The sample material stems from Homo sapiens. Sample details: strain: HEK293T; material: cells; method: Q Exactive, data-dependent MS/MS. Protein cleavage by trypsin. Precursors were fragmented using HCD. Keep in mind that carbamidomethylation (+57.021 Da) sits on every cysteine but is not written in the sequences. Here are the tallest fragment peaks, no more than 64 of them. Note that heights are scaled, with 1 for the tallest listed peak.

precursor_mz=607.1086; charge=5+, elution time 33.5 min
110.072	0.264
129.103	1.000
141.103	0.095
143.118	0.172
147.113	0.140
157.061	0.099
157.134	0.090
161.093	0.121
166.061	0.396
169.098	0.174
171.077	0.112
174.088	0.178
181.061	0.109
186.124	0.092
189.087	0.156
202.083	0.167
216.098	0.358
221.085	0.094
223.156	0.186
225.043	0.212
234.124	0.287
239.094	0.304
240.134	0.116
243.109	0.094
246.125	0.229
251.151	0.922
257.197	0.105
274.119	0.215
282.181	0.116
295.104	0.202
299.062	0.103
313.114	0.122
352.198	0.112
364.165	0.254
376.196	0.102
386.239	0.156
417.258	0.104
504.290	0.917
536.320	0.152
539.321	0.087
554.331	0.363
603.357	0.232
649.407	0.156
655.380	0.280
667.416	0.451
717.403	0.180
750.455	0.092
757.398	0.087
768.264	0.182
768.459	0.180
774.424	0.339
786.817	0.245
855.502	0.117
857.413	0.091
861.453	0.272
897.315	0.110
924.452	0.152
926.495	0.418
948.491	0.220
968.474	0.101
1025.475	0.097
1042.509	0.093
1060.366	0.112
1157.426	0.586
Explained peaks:
147.113,y1
417.258,y3
504.290,y4
603.357,y5
717.403,y6
774.424,y7
861.453,y8
948.491,y9
924.452,y17 2+
968.474,y27 3+
257.197,b2
129.103,b2 2+
386.239,b3
554.331,b5
667.416,b6
768.459,b7
855.502,b8
1042.509,b19 2+
757.398,y7-NH3
536.320,b5-H2O
649.407,b6-H2O
750.455,b7-H2O
282.181,internal-PAI
Best candidate: KKEPAITSQNSPEAREESTSSGNVSNRK (near certain, 99%)
Modified residues: none
Chemical formula: C122H207N41O49
Calculated monoisotopic mass: 3030.4966 Da
Precursor error: +3.3 ppm
Cleavages seen: 16 of 27
Protein match: Transcription elongation factor A protein 1 (TCEA1, P23193)
Taxon: Homo sapiens
Residues whose order the peaks leave open: P4-A5, Q9-S11, P12-T19, N26-R27